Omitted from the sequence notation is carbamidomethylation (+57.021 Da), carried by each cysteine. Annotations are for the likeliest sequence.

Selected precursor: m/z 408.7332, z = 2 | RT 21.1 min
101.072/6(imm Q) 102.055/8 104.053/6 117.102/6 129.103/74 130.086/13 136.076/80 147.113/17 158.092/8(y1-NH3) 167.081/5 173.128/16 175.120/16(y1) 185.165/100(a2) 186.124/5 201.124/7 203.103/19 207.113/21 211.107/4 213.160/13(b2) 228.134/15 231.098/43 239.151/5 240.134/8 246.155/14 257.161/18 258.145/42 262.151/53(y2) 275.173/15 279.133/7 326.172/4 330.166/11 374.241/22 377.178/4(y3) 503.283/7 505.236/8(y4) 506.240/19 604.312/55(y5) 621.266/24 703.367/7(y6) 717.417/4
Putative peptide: IVVQDSR - high, 99%
Modified residues: none
Elemental formula: C34H61N11O12
Precursor error: +2.1 ppm
Share of listed intensity explained: 33%
Bonds covered: 6 of 6
Neutral mass: 815.452 Da
Residues the ladder does not order: none

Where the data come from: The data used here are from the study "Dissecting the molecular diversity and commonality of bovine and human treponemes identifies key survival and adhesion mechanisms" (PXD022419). Experimental condition: material: cell pellet. For digestion, trypsin was used. The spectra were recorded on Q Exactive.